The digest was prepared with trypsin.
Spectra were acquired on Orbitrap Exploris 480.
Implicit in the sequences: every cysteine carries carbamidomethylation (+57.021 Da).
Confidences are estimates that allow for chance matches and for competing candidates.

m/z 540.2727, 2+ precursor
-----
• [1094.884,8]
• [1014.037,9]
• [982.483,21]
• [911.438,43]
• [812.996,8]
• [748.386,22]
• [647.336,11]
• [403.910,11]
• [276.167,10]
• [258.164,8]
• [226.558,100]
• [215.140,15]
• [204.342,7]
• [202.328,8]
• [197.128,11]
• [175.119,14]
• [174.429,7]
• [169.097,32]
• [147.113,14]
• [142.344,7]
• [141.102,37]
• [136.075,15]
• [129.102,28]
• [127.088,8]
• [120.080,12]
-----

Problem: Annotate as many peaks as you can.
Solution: y7 911.438; a2 141.102; b2 169.097; y6 748.386; y8 982.483; imm Y 136.075; int TI 215.140; y1 175.119; y5 647.336; int TI-H2O 197.128; y2 276.167

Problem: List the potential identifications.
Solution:
1. PAYTIEETR, 0.99

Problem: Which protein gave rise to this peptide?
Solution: Glycoside hydrolase family 31 protein (DAEQUDRAFT_727856, A0A165PQB6, Daedalea quercina), residues 851 to 859 (other genes whose proteins hold it: 1).

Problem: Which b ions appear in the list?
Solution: b2.